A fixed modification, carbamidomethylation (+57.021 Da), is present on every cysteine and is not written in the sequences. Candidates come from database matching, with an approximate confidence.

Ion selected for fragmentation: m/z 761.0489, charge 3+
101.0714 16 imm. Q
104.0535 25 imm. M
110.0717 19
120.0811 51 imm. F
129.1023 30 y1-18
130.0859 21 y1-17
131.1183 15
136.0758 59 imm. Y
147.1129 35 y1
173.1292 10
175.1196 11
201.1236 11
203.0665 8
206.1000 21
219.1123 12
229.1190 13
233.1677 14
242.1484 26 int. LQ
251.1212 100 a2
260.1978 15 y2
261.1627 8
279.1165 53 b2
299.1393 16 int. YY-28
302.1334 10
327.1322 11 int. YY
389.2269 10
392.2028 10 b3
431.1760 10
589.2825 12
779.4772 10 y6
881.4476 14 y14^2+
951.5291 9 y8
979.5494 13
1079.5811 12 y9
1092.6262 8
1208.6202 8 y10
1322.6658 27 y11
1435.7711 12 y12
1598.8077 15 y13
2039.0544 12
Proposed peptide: MFLQYYLNEQGDRVYTLK (0.99)
Modified residues: none; Bonds covered: 12 of 17; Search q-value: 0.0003; Neutral mass: 2280.125 Da

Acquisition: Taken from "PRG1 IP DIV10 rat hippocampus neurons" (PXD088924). Sample species: Rattus norvegicus. Sample conditions: material: primary hippocampal neurons, immunoprecipitate; time: 10 days in vitro. Digestion was done with trypsin. Acquisition instrument: Q Exactive HF-X. Charge deconvolution was applied to those fragments whose charge was readable.